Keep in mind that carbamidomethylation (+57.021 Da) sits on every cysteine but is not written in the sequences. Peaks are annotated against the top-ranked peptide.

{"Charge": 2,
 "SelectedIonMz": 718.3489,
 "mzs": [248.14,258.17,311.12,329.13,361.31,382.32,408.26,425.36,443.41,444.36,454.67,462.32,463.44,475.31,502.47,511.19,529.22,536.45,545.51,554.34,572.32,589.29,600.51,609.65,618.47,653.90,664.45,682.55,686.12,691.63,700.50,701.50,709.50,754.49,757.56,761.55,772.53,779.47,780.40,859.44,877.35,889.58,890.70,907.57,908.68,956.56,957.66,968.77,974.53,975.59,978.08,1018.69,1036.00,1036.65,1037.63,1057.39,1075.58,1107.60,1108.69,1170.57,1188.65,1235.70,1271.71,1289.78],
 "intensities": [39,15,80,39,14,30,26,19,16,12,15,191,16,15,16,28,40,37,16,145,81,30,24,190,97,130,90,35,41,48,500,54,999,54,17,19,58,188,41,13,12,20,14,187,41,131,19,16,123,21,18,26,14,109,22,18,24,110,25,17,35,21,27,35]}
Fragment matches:
y(2)	248.14
y(3)	361.31
y(4)	462.32
y(6)	664.45
y(7)	779.47
y(8)	907.57
y(9)	1036.65
y(10)	1107.60
y(10)^2	554.34
y(11)	1235.70
y(11)^2	618.47
y(12)^2	653.90
b(5)	529.22
b(7)	772.53
b(8)	859.44
b(9)	974.53
b(10)	1075.58
b(11)	1188.65
y(9)-H2O	1018.69
y(11)-H2O^2	609.65
b(3)-H2O	311.12
b(4)-H2O	382.32
b(5)-H2O	511.19
b(7)-H2O	754.49
b(9)-H2O	956.56
b(11)-H2O	1170.57
b(12)-H2O	1271.71
prec-H2O^2	709.50
y(4) 13C	463.44
y(7) 13C	780.40
y(8) 13C	908.68
b(9)-H2O 13C	957.66
b(9) 13C	975.59
y(9) 13C	1037.63
y(10) 13C	1108.69
Shortlist:
* EAQAEKDSDTLTK 0.99
Modified residues: none | Formula: C58H98N16O26 | Calculated mass: 1434.6838 Da | Explained intensity: 73% | Bonds covered: 11 of 12 | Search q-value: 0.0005 | From protein: Uncharacterized protein (NWMN_1631, A0A0H3KH29) | Protein's organism: Staphylococcus aureus | Observed mass: 1434.683 Da | Stretches of unproven order: T12-K13

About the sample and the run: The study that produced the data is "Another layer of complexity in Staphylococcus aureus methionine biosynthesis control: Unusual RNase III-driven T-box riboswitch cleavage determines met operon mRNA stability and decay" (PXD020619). The sample was sourced from Staphylococcus aureus subsp. aureus str. Newman. The sample: strain: Newman; material: cells; medium: chemically defined medium without methionine; treatment: methionine addition after methionine deprivation; dose: 10 mM methionine. Protease used: trypsin. Expect fragment mass errors of up to 0.5 m/z.